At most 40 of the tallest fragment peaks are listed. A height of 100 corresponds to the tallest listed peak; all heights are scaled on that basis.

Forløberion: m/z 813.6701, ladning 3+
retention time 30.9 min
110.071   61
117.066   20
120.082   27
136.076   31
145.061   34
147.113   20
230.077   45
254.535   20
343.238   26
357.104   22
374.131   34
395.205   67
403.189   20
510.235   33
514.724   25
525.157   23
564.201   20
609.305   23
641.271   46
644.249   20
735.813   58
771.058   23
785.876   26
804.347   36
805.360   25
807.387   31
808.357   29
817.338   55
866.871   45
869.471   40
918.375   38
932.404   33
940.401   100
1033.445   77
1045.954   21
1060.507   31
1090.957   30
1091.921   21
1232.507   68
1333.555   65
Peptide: GSNDGEFVYHTGEQNYMDYGR
Confidence: 99%
Calculated mass: 2437.9870 Da; Precursor error: +0.6 ppm; Cleavages seen: 14 of 20; Order taken from the database: G1-S2, G5-E6, G12-Q14, Y19-R21
Peak identities:
110.071   61 [imm(H)]
117.066   20 [a2]
120.082   27 [imm(F)]
136.076   31 [imm(Y)]
145.061   34 [b2]
147.113   20 [none]
230.077   45 [int ND]
254.535   20 [none]
343.238   26 [none]
357.104   22 [b4-NH3]
374.131   34 [b4]
395.205   67 [y3]
403.189   20 [none]
510.235   33 [y4]
514.724   25 [y8-H2O²⁺]
525.157   23 [none]
564.201   20 [none]
609.305   23 [none]
641.271   46 [y5]
644.249   20 [none]
735.813   58 [y12²⁺]
771.058   23 [none]
785.876   26 [none]
804.347   36 [y6]
805.360   25 [none]
807.387   31 [none]
808.357   29 [none]
817.338   55 [y13²⁺]
866.871   45 [y14²⁺]
869.471   40 [none]
918.375   38 [y7]
932.404   33 [none]
940.401   100 [y15²⁺]
1033.445   77 [y17²⁺]
1045.954   21 [none]
1060.507   31 [none]
1090.957   30 [y18²⁺]
1091.921   21 [none]
1232.507   68 [y10]
1333.555   65 [y11]

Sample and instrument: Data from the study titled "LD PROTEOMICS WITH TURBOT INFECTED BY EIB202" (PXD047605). The sample was sourced from Scophthalmus maximus. Experimental condition: material: liver lipid droplets; time: 48 hours post-injection; treatment: PBS injection (control). The protein sample was treated with trypsin for digestion. Recorded with HCD fragmentation (instrument: Q Exactive HF).